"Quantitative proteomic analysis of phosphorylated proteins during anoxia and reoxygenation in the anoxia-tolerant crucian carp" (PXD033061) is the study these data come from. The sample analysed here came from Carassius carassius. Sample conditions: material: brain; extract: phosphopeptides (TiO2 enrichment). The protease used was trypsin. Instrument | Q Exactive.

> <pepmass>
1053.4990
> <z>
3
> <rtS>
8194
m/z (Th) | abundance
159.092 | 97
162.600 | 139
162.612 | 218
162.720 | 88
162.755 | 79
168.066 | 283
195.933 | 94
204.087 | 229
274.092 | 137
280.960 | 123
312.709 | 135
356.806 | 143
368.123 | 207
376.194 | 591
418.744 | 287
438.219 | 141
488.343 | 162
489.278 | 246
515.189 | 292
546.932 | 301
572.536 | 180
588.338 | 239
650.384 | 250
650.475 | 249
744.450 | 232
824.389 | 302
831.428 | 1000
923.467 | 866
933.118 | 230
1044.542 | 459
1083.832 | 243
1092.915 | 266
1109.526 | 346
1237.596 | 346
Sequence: DDHFPLVVWQTGSGTQTNMNVNEVISNR (confidence 90%)
PTMs: none
Calculated mass: 3157.4887 Da
Mass error: -4.3 ppm
Backbone bonds with an ion: 11 of 27
Cleavage: one end was not made by the enzyme
Matched peaks: y3 (376.194); y4 (489.278); y5 (588.338); y7 (831.428); y9 (1044.542); b3 (368.123); b4 (515.189); b7 (824.389); b8 (923.467); b9 (1109.526); b10 (1237.596); imm W (159.092)